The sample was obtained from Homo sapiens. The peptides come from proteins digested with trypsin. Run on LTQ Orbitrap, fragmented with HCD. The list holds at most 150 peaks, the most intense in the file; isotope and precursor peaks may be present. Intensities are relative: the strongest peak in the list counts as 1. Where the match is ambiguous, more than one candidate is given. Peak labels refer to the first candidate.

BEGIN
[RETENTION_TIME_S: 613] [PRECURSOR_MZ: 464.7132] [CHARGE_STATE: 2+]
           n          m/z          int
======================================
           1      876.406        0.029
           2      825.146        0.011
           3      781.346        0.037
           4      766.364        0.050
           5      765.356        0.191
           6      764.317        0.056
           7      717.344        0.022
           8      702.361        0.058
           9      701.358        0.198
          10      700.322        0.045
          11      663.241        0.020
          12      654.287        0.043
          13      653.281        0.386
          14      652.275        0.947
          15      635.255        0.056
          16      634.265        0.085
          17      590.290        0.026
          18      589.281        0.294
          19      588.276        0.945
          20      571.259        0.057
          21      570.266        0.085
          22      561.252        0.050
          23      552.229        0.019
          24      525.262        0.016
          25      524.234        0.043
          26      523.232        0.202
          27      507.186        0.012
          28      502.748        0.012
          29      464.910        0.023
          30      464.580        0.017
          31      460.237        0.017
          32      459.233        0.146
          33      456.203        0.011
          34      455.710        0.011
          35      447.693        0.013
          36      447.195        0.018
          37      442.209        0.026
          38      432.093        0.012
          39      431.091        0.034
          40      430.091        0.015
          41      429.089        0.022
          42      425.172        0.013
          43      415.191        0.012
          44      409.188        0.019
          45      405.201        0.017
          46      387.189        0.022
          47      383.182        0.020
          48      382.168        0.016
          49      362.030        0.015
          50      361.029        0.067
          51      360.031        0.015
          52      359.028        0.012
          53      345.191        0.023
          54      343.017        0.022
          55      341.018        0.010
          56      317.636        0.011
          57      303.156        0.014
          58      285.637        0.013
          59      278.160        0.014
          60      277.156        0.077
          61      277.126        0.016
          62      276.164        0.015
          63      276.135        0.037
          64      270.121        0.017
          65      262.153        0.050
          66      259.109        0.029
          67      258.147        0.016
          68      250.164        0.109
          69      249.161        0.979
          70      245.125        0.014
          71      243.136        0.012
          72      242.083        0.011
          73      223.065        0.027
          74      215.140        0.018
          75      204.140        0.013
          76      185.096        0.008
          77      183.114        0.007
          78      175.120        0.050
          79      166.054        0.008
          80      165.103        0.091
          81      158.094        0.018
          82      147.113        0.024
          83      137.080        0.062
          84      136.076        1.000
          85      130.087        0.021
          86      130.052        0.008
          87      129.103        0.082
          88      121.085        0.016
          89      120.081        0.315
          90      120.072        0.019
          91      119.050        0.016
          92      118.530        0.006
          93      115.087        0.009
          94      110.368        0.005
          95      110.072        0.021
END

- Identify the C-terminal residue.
  It is arginine (R).

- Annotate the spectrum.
  * 136.076 = Y immonium
* 137.080 = Y immonium iso1
* 158.094 = y1-NH3
* 175.120 = y1
* 215.140 = int IE-CO
* 243.136 = int IE
* 245.125 = y2-NH3
* 249.161 = a2
* 250.164 = a2 iso1
* 262.153 = y2
* 277.156 = b2
* 278.160 = b2 iso1
* 317.636 = y5-H2O++
* 345.191 = y3-CH4SO
* 383.182 = y6++
* 409.188 = y3
* 455.710 = parent-H2O++
* 456.203 = parent-NH3++
* 459.233 = y4-CH4SO
* 460.237 = y4-CH4SO iso1
* 523.232 = y4
* 524.234 = y4 iso1
* 588.276 = y5-CH4SO
* 589.281 = y5-CH4SO iso1
* 590.290 = y5-CH4SO iso2
* 634.265 = y5-H2O
* 635.255 = y5-NH3
* 652.275 = y5
* 653.281 = y5 iso1
* 654.287 = y5 iso2
* 701.358 = y6-CH4SO
* 702.361 = y6-CH4SO iso1
* 765.356 = y6
* 766.364 = y6 iso1

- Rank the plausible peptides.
  YIENM(+15.99)SR
Estimated confidence: 0.99

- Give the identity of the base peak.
  The ion Y immonium gives the peak at m/z 136.076; it corresponds to the immonium ion of tyrosine.